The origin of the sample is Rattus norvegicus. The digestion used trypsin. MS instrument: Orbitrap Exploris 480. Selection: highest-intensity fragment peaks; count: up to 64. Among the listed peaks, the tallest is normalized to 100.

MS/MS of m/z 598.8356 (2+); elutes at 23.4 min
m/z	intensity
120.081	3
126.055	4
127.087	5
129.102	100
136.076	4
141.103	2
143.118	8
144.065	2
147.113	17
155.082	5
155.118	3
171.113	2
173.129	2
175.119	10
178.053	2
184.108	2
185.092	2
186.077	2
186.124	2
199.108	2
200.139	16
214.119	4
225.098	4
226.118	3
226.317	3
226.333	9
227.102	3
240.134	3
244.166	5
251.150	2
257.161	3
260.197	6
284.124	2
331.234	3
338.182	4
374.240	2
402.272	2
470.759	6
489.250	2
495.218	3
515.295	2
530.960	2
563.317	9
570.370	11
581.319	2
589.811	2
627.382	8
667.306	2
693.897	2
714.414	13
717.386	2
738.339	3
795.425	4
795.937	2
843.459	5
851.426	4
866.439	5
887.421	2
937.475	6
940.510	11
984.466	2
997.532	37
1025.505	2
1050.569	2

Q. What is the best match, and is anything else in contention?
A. AKGPESGPAAALK 99%

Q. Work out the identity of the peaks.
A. int GP-CO = 127.087, y1-H2O = 129.102, y1 = 147.113, int GP = 155.082, int KG = 186.124, int PE-CO = 199.108, b2 = 200.139, int AAA = 214.119, int GPA = 226.118, int PE = 227.102, b3-NH3 = 240.134, b3 = 257.161, y2 = 260.197, int GPE = 284.124, y3 = 331.234, y4 = 402.272, y10²⁺ = 470.759, y12²⁺ = 563.317, y7 = 627.382, y8 = 714.414, y9 = 843.459, b10 = 866.439, b11 = 937.475, y10 = 940.510, y11 = 997.532

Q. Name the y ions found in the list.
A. y1, y2, y3, y4, y7, y8, y9, y10, y11 and y12.

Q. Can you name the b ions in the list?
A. b2, b3, b10 and b11.

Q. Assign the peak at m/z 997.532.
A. m/z 997.532 is identified as y11, representing the last 11 residues (GPESGPAAALK), charge 1+.